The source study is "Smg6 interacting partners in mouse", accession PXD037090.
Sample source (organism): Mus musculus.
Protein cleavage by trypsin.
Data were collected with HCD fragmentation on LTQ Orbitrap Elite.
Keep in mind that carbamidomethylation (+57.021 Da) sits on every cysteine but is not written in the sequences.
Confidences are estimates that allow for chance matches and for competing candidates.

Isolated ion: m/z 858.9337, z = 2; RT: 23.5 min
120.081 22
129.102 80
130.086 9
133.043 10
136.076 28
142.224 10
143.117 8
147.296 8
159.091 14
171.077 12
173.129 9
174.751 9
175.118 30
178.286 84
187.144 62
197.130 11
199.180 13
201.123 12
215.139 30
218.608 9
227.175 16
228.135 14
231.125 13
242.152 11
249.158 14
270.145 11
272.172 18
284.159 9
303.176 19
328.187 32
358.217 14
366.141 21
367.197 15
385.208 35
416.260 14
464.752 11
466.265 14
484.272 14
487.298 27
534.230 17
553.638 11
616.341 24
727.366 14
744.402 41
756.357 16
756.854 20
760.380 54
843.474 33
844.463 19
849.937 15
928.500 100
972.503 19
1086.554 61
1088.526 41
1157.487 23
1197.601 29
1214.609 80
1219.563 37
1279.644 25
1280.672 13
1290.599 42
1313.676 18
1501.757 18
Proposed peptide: VLDVAMCPGINMAAVR (confidence 90%)
Formula: C72H125N21O21S3
Calculated monoisotopic mass: 1715.8521 Da
Mass error: +0.4 ppm
Intensity explained: 20%
Cleavages seen: 7 of 15
From protein: F-box and leucine-rich repeat protein 9 (Fbxl9, A0A1B0GQY9)
Location: 580-595
Measured neutral mass: 1715.853 Da
Residues whose order the peaks leave open: V1-D3, P8-M12, A13-V15
Annotated peaks:
immonium C(cam): 133.043
y1+: 175.118
b3+: 328.187
y4+: 416.260
y9++: 464.752
y9+: 928.500
y10+: 1088.526
y11+: 1219.563
y12+: 1290.599
Further peaks fit a co-eluting peptide: TLSTVQNEVQEALQR (2+, m/z 858.45): b2+ 215.139, y2+ 303.176, y4+ 487.298, y5+ 616.341, y8+ 972.503, y9+ 1086.554, y10+ 1214.609, y11+ 1313.676, y13+ 1501.757